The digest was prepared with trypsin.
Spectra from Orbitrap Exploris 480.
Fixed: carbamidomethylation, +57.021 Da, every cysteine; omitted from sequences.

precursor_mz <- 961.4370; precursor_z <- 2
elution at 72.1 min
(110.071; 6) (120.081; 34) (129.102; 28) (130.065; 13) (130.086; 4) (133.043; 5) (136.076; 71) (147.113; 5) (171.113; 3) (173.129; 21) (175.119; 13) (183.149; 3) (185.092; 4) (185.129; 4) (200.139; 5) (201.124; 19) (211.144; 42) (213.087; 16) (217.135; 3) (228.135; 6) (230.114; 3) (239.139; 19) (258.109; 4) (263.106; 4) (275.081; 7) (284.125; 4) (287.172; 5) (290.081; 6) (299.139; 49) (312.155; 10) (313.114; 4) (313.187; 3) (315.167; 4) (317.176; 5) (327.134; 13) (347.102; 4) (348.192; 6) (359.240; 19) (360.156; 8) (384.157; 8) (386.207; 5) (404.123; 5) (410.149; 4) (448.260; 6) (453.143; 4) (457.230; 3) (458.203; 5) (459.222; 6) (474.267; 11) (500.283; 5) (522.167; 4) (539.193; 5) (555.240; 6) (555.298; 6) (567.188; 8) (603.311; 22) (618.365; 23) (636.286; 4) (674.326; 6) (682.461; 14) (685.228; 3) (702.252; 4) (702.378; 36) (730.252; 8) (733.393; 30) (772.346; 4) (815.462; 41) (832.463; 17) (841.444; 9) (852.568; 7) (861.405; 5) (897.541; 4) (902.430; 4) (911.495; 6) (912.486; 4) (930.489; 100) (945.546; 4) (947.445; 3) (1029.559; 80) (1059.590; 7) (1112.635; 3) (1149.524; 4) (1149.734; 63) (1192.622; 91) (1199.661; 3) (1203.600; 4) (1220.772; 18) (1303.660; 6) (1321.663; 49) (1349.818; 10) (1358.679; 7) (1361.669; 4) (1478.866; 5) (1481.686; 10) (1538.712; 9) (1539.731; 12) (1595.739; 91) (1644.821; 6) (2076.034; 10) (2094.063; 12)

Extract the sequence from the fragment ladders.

The precursor sits at m/z 961.4370 with charge 2+, so the neutral mass is 1920.859 Da.

y series, read from the C-terminus, starting from water plus a proton (19.018):
y1 175.119: +156.101 = R
y3 359.240: +184.121 = a gap that fits A + L/I (order open)
y4 474.267: +115.027 = D
y5 603.311: +129.044 = E
y6 702.378: +99.067 = V
y7 815.462: +113.084 = L/I
y8 930.489: +115.027 = D
y9 1029.559: +99.070 = V
y10 1192.622: +163.063 = Y
y11 1321.663: +129.041 = E
y12 1481.686: +160.023 = C(+57.02)
y13 1538.712: +57.026 = G
y14 1595.739: +57.027 = G
What is left from the last y ion to MH+: 326.13 = perhaps Y + Y

Beginning at a proton (1.007), read the b ions from the N-terminus:
b2 327.134: +326.127 = perhaps Y + Y
b3 384.157: +57.023 = G
b(n) 730.252: +346.095 = a gap that fits C(+57.02) + W (order open)

Together the steps give [gap 326.127]GGCEYVDLVED[gap 184.121]R, with each open stretch written as its mass. L is written for L/I.

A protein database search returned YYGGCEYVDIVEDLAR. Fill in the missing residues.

YY weighs 326.127, for the gap of 326.127.
LA weighs 184.121, for the gap of 184.121.
Calculated mass 1920.856 Da; observed 1920.859 Da.

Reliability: 0.99
Annotation:
133.043: immonium C(cam)
136.076: immonium Y
175.119: y1
185.129: internal LA
275.081: internal GGC
290.081: internal CE
299.139: a2
327.134: b2
347.102: internal GCE
359.240: y3
384.157: b3
404.123: internal GGCE
453.143: internal CEY
457.230: internal DIVE
474.267: y4
603.311: y5
702.252: a6
702.378: y6
730.252: b6
815.462: y7
912.486: y8-H2O
930.489: y8
1029.559: y9
1192.622: y10
1303.660: y11-H2O
1321.663: y11
1481.686: y12
1538.712: y13
1595.739: y14